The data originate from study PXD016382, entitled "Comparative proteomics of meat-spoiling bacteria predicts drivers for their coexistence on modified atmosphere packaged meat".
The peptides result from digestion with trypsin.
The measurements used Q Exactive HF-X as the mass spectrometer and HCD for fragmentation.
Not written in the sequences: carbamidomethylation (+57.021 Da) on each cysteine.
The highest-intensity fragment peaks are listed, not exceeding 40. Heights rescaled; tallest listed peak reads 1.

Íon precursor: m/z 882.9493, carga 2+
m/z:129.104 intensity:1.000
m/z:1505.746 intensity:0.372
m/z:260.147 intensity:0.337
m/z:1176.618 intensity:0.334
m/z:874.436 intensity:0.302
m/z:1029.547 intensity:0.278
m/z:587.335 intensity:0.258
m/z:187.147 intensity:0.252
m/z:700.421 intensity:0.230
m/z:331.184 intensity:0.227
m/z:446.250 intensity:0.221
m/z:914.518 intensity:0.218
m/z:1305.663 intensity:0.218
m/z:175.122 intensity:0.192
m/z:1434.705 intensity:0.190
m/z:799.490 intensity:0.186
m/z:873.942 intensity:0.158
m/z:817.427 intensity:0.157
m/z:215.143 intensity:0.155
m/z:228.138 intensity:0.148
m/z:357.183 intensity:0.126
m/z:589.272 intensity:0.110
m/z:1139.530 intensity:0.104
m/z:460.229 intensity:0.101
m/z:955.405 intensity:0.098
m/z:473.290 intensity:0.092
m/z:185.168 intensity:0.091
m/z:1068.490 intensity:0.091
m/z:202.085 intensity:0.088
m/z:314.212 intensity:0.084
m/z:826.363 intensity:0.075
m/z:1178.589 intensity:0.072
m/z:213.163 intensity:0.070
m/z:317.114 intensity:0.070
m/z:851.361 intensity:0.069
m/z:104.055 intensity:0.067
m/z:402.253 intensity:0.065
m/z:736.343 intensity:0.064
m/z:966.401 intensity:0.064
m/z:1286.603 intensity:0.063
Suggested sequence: MKAEEFDDVINANLR (very strong, 99%)
Modifications: none
Formula: C75H121N21O26S
Error: +18.6 ppm
Intensity explained: 64%
Bond coverage: 13 of 14
Protein match: 3-oxoacyl-[acyl-carrier-protein] reductase (fabG, A0A1D2K7E9)
Protein positions: 103-117
Observed mass: 1763.884 Da
Order not fixed by the main ion series: N13-L14
Peak labels:
y1: 175.12
y3: 402.25
y4: 473.29
y5: 587.34
y6: 700.42
y7: 799.49
y8: 914.52
y9: 1029.55
y10: 1176.62
y11: 1305.66
y12: 1434.71
y13: 1505.75
y14++: 817.43
b2: 260.15
b3: 331.18
b4: 460.23
b5: 589.27
b6: 736.34
b8: 966.40
prec-H2O++: 873.94
prec-NH3++: 874.44
internal VI-CO: 185.17
internal VI: 213.16
internal IN: 228.14
immonium M: 104.06